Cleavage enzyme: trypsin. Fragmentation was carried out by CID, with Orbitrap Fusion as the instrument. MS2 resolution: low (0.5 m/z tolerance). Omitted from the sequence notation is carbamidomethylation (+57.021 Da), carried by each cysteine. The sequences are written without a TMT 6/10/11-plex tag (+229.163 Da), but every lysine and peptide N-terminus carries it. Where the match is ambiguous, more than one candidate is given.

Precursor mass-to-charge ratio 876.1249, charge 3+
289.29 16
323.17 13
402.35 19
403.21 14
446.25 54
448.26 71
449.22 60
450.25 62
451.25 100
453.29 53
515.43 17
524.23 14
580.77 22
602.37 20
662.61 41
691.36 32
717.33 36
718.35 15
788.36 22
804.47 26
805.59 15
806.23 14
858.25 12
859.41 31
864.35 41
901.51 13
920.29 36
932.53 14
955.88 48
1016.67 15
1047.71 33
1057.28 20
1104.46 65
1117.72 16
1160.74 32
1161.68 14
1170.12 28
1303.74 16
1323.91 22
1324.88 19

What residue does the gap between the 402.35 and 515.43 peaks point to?
Here the gap is 113.08, a match for leucine or isoleucine (L/I) with its residue mass of 113.08.

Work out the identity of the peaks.
289.29 (y2), 402.35 (y3), 515.43 (y4), 602.37 (y5), 717.33 (y6), 788.36 (y7), 901.51 (y8), 451.25 (y8^2), 1016.67 (y9), 1117.72 (y10), 1303.74 (y12), 450.25 (b2), 691.36 (b5), 804.47 (b6), 932.53 (b7), 1160.74 (b9), 1323.91 (b10), 662.61 (b10^2), 806.23 (b13^2), 920.29 (b15^2), 955.88 (b16^2), 1047.71 (b8 or b18-18^2), 718.35 (y6 iso1), 805.59 (b6 iso1), 1161.68 (b9 iso1), 1324.88 (b10 iso1)

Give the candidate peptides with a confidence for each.
- GYGALLQDLYGETDLADSLLNR (almost certain)

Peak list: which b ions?
b2, b5, b6, b7, b9, b10, b13, b15 and b16.

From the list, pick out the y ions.
y2, y3, y4, y5, y6, y7, y8, y9, y10 and y12.

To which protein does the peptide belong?
TmcB/TmcC TPR repeats domain-containing protein (PAPYR_12713, A0ABQ8U563), residues 534 to 555.

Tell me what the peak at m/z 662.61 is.
The m/z 662.61 peak is b10^2, meaning the first 10 residues (GYGALLQDLY), charge 2+.